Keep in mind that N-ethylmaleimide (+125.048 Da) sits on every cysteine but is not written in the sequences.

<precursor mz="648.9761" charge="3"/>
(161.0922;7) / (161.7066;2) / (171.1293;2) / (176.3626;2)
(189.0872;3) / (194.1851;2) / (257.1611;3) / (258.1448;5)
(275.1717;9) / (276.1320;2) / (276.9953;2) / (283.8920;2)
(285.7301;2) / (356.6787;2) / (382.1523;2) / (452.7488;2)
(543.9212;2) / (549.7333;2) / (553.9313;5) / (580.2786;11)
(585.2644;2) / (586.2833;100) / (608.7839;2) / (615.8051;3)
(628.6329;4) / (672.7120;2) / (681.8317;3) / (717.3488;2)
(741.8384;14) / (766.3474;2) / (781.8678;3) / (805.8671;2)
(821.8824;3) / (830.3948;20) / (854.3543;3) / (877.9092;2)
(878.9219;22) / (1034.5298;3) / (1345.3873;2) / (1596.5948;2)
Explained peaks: 275.1717 y_2 | 681.8317 y_12²⁺ | 717.3488 y_13²⁺ | 781.8678 y_14²⁺ | 830.3948 y_15²⁺ | 553.9313 y_15³⁺ | 878.9219 y_16²⁺ | 586.2833 y_16³⁺ | 189.0872 b_2 | 257.1611 y_2-H2O | 580.2786 y_10-NH3²⁺ | 821.8824 y_15-NH3²⁺ | 161.0922 a_2 | 258.1448 a_3
Possible identities:
  TSPPEAGESADKQKEDQK - 0.90
Modifications: none
Elemental formula: C79H129N23O34
Monoisotopic mass: 1943.9072 Da
Cleavages seen: 6 of 17
Protein match: Tripeptidyl-peptidase 2 (TppII, Q9V6K1)
Location: 1257-1274
Taxon: Drosophila melanogaster
Observed mass: 1943.906 Da
Stretches of unproven order: T1-S2, G7-D16, Q17-K18

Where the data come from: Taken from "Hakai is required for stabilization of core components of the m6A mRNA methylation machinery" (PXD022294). Biological source: Drosophila melanogaster. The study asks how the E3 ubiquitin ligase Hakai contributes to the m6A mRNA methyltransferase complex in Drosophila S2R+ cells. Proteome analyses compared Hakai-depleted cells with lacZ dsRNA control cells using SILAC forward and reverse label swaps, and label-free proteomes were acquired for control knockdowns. Sample conditions: strain: S2R+; material: cells; genotype: control knockdown (lacZ dsRNA). Protease for the digest: trypsin. Acquisition details: instrument Q Exactive Plus, fragmentation HCD.